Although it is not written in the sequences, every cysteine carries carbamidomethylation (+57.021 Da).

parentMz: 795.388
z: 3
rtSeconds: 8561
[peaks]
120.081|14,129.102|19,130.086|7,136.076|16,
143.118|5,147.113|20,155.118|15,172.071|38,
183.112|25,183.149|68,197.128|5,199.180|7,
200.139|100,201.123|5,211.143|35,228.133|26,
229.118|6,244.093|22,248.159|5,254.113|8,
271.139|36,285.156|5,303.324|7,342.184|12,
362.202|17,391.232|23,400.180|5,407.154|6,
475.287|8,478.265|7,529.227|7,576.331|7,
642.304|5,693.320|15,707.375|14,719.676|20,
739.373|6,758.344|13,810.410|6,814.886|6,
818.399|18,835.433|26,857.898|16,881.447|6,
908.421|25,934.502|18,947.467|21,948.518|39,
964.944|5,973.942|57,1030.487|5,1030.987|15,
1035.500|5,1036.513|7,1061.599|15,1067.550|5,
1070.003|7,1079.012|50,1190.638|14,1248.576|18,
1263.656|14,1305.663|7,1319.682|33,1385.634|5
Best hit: NLPIMTSIEHWDHAFNSPFK (50%) / NLPIMTSLEHWDHAFNSPFK (50%)
These differ only by I and L, which have the same mass.
Neutral mass: 2383.142 Da
Fragment assignments (top candidate): y1 147.113, y3 391.232, y4 478.265, y6 739.373, y7 810.410, y8 947.467, y10 1248.576, y11 1385.634, y11(2+) 693.320, y14(2+) 857.898, y15(2+) 908.421, y16(2+) 973.942, y17(2+) 1030.487, y18(2+) 1079.012, y18(3+) 719.676, b2 228.133, y1-H2O 129.102, y1-NH3 130.086, y16-H2O(2+) 964.944, y18-H2O(2+) 1070.003, a2 200.139, internal-PIM 342.184, F immonium 120.081

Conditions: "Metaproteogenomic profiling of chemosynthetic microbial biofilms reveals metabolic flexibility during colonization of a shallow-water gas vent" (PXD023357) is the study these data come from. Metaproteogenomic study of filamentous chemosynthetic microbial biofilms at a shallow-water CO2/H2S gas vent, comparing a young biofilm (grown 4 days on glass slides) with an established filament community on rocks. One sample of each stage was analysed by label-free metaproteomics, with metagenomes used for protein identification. The sample: organism: microbial mat metagenome (Epsilon- and Gammaproteobacteria); material: filamentous microbial biofilm; setting: shallow-water marine gas vent, about 3 m depth; extract: total protein, Laemmli buffer and urea, in-gel trypsin digest; method: label-free nanoLC-MS/MS, C18, Q Exactive HF, data-dependent acquisition. The proteins were cleaved with trypsin.